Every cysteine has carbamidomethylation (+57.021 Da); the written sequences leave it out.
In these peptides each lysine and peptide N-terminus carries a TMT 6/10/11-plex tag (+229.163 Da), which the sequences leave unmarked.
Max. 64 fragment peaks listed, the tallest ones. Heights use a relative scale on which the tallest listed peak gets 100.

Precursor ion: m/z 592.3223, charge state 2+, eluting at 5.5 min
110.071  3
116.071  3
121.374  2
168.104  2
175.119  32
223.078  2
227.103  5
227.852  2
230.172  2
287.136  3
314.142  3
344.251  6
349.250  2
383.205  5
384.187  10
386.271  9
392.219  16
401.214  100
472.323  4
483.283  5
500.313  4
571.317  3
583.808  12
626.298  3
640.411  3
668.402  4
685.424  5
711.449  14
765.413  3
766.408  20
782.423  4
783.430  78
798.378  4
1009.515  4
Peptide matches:
- RNPADPQ[Deamidated]R | 98%
Error: -0.7 ppm; Share of listed intensity explained: 86%; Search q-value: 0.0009; Taxon: Homo sapiens; Precursor neutral mass: 1182.630 Da
Peak annotations:
110.071  3 (unassigned)
116.071  3 (unassigned)
121.374  2 (unassigned)
168.104  2 (unassigned)
175.119  32 (y1)
223.078  2 (unassigned)
227.103  5 (internal PQ[Deamidated])
227.852  2 (unassigned)
230.172  2 (tag ion)
287.136  3 (y2-NH3)
314.142  3 (unassigned)
344.251  6 (unassigned)
349.250  2 (unassigned)
383.205  5 (y3-H2O)
384.187  10 (y3-NH3)
386.271  9 (b1)
392.219  16 (b5^2)
401.214  100 (y3)
472.323  4 (a2)
483.283  5 (b2-NH3)
500.313  4 (b2)
571.317  3 (unassigned)
583.808  12 (p-NH3^2)
626.298  3 (unassigned)
640.411  3 (a4)
668.402  4 (b4)
685.424  5 (unassigned)
711.449  14 (unassigned)
765.413  3 (b5-H2O)
766.408  20 (b5-NH3)
782.423  4 (unassigned)
783.430  78 (b5)
798.378  4 (y7)
1009.515  4 (b7)

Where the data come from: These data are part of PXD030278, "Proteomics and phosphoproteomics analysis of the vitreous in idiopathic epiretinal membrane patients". Sampled organism(s): Homo sapiens. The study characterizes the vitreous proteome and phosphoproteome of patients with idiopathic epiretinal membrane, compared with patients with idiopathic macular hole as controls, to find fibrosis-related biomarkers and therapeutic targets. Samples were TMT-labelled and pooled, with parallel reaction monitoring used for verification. Sample conditions: material: vitreous humor. Enzyme: trypsin. The instrument was Orbitrap Exploris 480, and the fragmentation method was HCD.